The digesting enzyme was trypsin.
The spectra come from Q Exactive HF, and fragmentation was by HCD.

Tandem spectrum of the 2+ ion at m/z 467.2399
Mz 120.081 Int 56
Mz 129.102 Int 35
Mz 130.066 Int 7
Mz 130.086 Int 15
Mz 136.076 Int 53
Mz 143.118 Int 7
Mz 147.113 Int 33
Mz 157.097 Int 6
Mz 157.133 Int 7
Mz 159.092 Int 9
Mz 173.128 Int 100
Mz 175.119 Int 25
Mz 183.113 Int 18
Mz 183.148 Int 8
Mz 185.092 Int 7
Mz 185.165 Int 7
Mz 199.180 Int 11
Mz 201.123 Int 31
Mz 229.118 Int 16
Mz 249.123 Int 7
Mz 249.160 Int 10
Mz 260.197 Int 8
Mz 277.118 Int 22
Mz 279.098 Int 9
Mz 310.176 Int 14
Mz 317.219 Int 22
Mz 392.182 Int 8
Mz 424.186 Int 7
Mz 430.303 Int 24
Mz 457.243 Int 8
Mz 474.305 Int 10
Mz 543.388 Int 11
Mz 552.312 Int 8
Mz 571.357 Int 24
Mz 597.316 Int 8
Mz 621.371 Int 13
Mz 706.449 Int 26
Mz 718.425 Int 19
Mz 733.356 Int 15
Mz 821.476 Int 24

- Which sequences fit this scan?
  SIFEFYK (prob. 95%)

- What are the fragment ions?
  147.113 is y1; 310.176 is y2; 457.243 is y3; 733.356 is y5; 201.123 is b2; 129.102 is y1-H2O; 130.086 is y1-NH3; 183.113 is b2-H2O; 173.128 is a2; 249.123 is internal FE-CO; 277.118 is internal FE; 424.186 is internal FEF; 120.081 is immonium F; 136.076 is immonium Y

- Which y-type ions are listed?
  y1, y2, y3 and y5.

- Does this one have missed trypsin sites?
  Missed sites: 0.